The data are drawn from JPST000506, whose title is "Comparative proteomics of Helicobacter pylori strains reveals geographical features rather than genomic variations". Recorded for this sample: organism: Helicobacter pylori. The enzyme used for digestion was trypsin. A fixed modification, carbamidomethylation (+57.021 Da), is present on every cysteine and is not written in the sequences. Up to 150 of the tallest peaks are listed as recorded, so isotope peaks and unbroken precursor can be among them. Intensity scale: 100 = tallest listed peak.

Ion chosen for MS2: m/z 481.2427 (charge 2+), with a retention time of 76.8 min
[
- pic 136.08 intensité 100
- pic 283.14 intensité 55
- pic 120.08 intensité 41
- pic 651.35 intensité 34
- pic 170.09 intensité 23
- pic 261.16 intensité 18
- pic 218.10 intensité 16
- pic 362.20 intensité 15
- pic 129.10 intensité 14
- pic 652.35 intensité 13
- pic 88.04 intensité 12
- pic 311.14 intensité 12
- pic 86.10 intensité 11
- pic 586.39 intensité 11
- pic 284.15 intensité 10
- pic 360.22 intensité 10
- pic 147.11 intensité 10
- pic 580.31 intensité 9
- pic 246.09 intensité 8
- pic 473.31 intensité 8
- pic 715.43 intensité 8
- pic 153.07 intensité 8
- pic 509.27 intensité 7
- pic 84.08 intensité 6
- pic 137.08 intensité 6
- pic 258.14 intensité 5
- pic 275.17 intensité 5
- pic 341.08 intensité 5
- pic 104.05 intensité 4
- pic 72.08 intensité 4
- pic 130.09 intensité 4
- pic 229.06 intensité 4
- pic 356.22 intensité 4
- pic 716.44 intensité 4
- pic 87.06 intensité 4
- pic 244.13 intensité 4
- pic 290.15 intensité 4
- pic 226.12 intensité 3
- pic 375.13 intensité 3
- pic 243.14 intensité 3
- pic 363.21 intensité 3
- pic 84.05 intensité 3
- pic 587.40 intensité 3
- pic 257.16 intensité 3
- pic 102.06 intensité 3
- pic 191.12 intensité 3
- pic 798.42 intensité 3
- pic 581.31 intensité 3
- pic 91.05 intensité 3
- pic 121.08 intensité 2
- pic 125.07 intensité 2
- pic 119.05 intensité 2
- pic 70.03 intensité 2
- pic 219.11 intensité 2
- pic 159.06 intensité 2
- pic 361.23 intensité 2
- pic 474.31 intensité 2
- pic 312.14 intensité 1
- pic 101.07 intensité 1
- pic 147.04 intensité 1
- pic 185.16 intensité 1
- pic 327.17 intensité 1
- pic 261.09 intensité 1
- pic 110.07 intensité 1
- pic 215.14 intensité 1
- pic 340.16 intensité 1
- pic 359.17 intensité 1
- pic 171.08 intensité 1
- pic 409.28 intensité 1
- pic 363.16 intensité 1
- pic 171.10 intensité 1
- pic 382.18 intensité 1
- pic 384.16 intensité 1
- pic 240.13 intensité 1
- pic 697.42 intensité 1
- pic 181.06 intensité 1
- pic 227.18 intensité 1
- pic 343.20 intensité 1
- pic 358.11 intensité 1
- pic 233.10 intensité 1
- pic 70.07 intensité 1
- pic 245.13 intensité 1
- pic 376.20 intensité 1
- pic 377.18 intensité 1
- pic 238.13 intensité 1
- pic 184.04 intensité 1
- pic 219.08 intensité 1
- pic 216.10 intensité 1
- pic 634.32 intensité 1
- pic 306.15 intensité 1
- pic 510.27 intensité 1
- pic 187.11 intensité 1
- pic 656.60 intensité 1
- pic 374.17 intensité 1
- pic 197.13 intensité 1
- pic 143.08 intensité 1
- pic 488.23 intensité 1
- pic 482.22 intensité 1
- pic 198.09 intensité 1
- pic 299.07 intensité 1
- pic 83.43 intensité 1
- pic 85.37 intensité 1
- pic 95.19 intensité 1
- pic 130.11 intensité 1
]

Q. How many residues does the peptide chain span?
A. A total of 8 residues.

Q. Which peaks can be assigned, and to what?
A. 147.11 y1+ +K, 275.17 y2+ +Q, 362.20 y3+ +S, 509.27 y4+ +F, 580.31 y5+ +A, 651.35 y6+ +A, 798.42 y7+ +F, 311.14 b2+ +YF, 382.18 b3+ +A, 129.10 y1-H2O+, 130.09 y1-NH3+, 257.16 y2-H2O+, 258.14 y2-NH3+, 634.32 y6-NH3+, 283.14 a2+, 143.08 int(AA), 191.12 int(FA-CO), 198.09 int(SQ-H2O), 216.10 int(SQ), 219.11 int(FA), 290.15 int(FAA), 306.15 int(AFS), 363.16 int(FSQ), 377.18 int(AAFS), 84.05 imm. Q-NH3, 84.08 imm. K-NH3, 101.07 imm. Q, 120.08 imm. F, 136.08 imm. Y, 121.08 imm. F 13C, 130.11 y1-H2O+ 13C, 137.08 imm. Y 13C, 284.15 a2+ 13C, 312.14 b2+ 13C, 363.21 y3+ 13C, 510.27 y4+ 13C, 581.31 y5+ 13C, 652.35 y6+ 13C

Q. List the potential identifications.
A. YFAAFSQK
Conf.: 99%
Probably mixed in: NMELLVNK (2+), giving 246.09 b2+, 261.16 y2+, 360.22 y3+, 375.13 b3+, 473.31 y4+, 586.39 y5+, 715.43 y6+